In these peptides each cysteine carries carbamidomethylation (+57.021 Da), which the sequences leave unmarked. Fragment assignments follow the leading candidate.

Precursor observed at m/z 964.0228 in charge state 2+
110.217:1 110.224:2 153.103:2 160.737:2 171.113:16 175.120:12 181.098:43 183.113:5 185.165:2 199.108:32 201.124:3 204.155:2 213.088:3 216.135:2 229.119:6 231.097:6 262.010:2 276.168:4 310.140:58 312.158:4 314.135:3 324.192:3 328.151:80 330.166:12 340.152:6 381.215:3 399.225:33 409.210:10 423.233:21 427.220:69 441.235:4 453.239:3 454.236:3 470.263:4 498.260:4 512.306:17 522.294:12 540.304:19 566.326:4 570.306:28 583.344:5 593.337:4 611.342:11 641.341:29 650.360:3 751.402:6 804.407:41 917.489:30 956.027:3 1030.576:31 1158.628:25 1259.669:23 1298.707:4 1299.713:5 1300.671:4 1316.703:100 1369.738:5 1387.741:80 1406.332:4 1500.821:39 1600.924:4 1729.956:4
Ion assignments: y1 175.120, y2 276.168, y3 423.233, y4 570.306, y5 641.341, y6 804.407, y7 917.489, y8 1030.576, y9 1158.628, y11 1316.703, y12 1387.741, y13 1500.821, b2 199.108, b3 328.151, b4 427.220, b5 540.304, b6 611.342, y12-H2O 1369.738, b2-H2O 181.098, b3-H2O 310.140, b4-H2O 409.210, b5-H2O 522.294, b6-H2O 593.337, b8-H2O 751.402, a2 171.113, a4 399.225, a5 512.306, a6 583.344, int(EV-CO) 201.124, int(TE-H2O) 213.088, int(EV) 229.119, int(TE) 231.097, int(TEV-H2O) 312.158, int(TEV) 330.166
Ranking: {"PTEVLAGTQLLYAFFTR": "99%"}
PTMs: none
Calculated monoisotopic mass: 1926.0251 Da
Precursor error: +3.1 ppm
Intensity explained: 89%
Taxon: Homo sapiens
Neutral mass: 1926.031 Da

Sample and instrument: The origin of the sample is Homo sapiens. Cleavage enzyme: trypsin. Tandem mass spectra were obtained by HCD.